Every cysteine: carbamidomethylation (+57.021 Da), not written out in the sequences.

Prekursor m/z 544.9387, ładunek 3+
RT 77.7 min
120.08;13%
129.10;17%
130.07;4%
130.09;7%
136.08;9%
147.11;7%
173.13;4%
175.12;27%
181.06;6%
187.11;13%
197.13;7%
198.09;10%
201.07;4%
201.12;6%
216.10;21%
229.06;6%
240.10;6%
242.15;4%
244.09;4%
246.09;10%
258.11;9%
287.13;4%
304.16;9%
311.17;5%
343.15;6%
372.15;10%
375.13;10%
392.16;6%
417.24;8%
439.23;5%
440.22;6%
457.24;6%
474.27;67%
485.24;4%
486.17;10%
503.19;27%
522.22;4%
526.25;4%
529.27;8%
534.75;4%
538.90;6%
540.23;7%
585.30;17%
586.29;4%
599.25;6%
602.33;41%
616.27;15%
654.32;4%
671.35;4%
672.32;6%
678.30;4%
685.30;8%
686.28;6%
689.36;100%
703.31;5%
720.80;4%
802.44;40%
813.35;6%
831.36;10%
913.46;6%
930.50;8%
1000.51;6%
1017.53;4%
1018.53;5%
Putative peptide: MNEQISQLSQGIER
Conf.: 99%
Monoisotopic mass: 1631.7937 Da
Explained intensity: 76%
Measured neutral mass: 1631.794 Da
Residues the ladder does not order: M1-N2
Fragment annotation: 173.13 -> int. IS-28 | 175.12 -> y_1 | 198.09 -> int. SQ-18 | 201.12 -> int. IS | 216.10 -> int. SQ | 229.06 -> b_2-17 | 240.10 -> int. EQ-18 | 242.15 -> int. QI | 244.09 -> int. NE | 246.09 -> b_2 | 258.11 -> int. EQ | 287.13 -> y_2-17 | 304.16 -> y_2 | 372.15 -> int. NEQ | 375.13 -> b_3 | 417.24 -> y_3 | 457.24 -> y_4-17 | 474.27 -> y_4 | 486.17 -> b_4-17 | 503.19 -> b_4 | 585.30 -> y_5-17 | 599.25 -> b_5-17 | 602.33 -> y_5 | 616.27 -> b_5 | 671.35 -> y_6-18 | 672.32 -> y_6-17 | 685.30 -> b_6-18 | 686.28 -> b_6-17 | 689.36 -> y_6 | 703.31 -> b_6 | 802.44 -> y_7 | 813.35 -> b_7-18 | 831.36 -> b_7 | 913.46 -> y_8-17 | 930.50 -> y_8 | 1000.51 -> y_9-17 | 1017.53 -> y_9 | 1018.53 -> y_9+i

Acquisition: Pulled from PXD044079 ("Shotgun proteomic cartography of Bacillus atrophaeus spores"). Sample: Bacillus atrophaeus ATCC 9372. Digestion protease: trypsin. The instrument used was Q Exactive HF.